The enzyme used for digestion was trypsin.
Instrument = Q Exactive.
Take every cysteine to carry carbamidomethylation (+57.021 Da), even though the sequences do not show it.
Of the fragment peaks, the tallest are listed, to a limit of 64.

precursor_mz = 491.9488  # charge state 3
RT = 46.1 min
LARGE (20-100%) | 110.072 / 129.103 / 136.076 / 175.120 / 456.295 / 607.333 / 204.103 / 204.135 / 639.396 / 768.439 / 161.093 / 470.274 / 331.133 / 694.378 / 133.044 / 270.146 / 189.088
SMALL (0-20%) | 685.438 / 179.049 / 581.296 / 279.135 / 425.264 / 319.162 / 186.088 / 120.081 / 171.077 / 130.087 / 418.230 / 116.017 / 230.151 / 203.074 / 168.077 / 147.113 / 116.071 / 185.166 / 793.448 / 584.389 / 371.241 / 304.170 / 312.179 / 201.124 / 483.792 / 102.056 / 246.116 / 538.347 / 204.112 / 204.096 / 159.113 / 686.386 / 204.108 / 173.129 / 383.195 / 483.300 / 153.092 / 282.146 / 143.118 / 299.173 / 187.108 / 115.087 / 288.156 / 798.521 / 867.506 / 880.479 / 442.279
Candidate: DRVVHVETLIHR, firm
Mods: none; Error: +2.3 ppm; Matched intensity: 32%; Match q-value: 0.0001; Order not fixed by the main ion series: D1-V4
Assigned peaks: 102.056 imm. E; 110.072 imm. H; 175.120 y1; 304.170 b5^2; 312.179 y2; 418.230 b7^2; 425.264 y3; 442.279 a4; 470.274 b4; 538.347 y4; 607.333 b5; 639.396 y5; 768.439 y6; 867.506 y7